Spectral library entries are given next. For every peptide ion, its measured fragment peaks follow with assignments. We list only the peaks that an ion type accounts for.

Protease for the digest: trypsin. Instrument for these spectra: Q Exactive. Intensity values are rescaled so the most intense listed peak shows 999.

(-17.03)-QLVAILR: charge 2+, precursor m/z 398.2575
175.119	441	y1
197.128	111	a2
225.125	85	b2
271.176	101	y2-NH3
288.202	461	y2
324.192	388	b3
389.745	139	p-NH3^2
401.289	494	y3
472.325	999	y4
571.389	135	y5
ID confidence: fairly high, 90%